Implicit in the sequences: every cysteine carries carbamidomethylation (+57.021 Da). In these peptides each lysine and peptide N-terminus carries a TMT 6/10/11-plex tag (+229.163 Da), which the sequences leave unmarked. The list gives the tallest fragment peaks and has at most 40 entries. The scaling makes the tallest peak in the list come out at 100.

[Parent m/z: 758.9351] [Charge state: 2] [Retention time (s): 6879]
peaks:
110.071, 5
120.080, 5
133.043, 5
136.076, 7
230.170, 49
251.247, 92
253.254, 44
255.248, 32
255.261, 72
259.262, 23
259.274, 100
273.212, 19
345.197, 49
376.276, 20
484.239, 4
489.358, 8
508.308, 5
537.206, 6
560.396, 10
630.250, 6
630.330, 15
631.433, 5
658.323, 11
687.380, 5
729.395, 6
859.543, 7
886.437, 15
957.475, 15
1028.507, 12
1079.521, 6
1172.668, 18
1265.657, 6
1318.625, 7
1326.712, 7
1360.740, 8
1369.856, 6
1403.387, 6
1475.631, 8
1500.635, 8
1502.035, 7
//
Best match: DPSEVEAALK (confidence 0.99)
Modifications: only the fixed ones | Error: +0.4 ppm | Matched intensity: 31% | Cleavages seen: 6 of 9 | Source protein: Nucleolin (MGAL_10B047439, A0A8B6EPX2) | Protein's organism: Mytilus galloprovincialis | Precursor neutral mass: 1515.856 Da | Order taken from the database: P2-E4, V5-E6
Fragment matches:
ion	m/z
cleaved tag	230.170
b1	345.197
y1	376.276
y2	489.358
y3	560.396
a4	630.330
y4	631.433
b4	658.323
y6	859.543
b6	886.437
b7	957.475
b8	1028.507
y9	1172.668

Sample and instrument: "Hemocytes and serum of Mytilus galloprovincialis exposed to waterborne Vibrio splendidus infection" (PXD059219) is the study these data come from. This one is from Mytilus galloprovincialis. Recorded for this sample: run type: fraction series; material: hemocytes; tmt mix: 5 control and 5 Vibrio splendidus infected pools; fraction: high pH fraction 3. Proteolysis: trypsin. Spectra from LTQ Orbitrap Elite.